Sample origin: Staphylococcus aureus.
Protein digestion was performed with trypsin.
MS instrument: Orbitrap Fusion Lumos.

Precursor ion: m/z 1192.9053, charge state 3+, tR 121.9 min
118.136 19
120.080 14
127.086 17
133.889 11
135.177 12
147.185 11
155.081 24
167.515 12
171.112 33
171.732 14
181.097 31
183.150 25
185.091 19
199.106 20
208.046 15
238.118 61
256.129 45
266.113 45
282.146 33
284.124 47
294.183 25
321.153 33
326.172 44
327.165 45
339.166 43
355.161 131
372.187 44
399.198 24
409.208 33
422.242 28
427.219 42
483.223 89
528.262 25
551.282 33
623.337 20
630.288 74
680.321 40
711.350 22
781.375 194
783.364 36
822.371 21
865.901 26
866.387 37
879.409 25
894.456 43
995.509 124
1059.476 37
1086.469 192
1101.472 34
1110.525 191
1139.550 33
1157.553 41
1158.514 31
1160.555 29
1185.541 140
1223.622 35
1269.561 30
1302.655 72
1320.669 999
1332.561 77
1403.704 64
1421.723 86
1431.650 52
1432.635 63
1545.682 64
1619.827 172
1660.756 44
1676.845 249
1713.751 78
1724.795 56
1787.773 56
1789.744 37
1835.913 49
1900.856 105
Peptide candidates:
- (pyro)-QTAAQFGDFHVM(ox)VNNAGLGPTTPIDTITEEQFK	very strong, 99%
Modifications: cyclisation to pyroglutamate on the N-terminus and oxidation on M12
Elemental formula: C158H238N40O53S
Precursor mass error: +1.7 ppm
Share of listed intensity explained: 81%
Backbone bonds with an ion: 23 of 32
Protein's organism: Staphylococcus aureus
Neutral mass: 3575.694 Da
Identified fragments:
imm F: 120.080
internal GP-CO: 127.086
internal GP: 155.081
internal GL: 171.112
internal PT-H2O: 181.097
a2: 185.091
internal PT: 199.106
a3: 256.129
b3-H2O: 266.113
b3: 284.124
y2: 294.183
internal PID: 326.172
a4: 327.165
b4: 355.161
internal TAAQ: 372.187
internal VNNA: 399.198
y3: 422.242
internal TPID: 427.219
b5: 483.223
y4: 551.282
b6: 630.288
y5: 680.321
y12^2: 711.350
y6: 781.375
y7: 894.456
y8: 995.509
b10: 1086.469
y9: 1110.525
b11: 1185.541
y10: 1223.622
y11-H2O: 1302.655
y11: 1320.669
b12: 1332.561
y12-H2O: 1403.704
y12: 1421.723
b13: 1431.650
b14: 1545.682
y14: 1619.827
y15: 1676.845
b16-NH3: 1713.751
y32-NH3^2: 1724.795
b17: 1787.773
b18: 1900.856